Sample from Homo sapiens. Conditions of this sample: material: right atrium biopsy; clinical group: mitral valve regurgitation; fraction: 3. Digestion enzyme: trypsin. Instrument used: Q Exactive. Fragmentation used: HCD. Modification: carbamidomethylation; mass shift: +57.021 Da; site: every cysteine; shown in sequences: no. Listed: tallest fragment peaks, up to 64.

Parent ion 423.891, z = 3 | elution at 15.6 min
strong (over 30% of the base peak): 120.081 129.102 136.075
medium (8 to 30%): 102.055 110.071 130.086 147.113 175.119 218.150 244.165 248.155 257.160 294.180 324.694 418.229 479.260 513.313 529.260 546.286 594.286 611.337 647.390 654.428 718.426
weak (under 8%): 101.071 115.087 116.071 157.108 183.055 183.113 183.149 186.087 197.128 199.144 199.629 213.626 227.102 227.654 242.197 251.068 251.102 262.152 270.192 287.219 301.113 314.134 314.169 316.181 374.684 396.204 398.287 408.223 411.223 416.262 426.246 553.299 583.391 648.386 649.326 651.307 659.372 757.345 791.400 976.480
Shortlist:
1. RIKDYDANFK	99%
Modifications: none | Monoisotopic mass: 1268.6513 Da | Matched intensity: 55% | Bond coverage: 8 of 9 | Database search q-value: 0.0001 | Organism: Homo sapiens
Annotated peaks:
ion	m/z
immonium F	120.081
y1-H2O	129.102
y1-NH3	130.086
immonium Y	136.075
y1	147.113
a2	242.197
b4-H2O++	248.155
b4++	257.160
b2	270.192
y2	294.180
int. DAN	301.113
b6++	396.204
b3	398.287
y3	408.223
y4	479.260
b4	513.313
y5	594.286
y6	757.345
b6	791.400
b8	976.480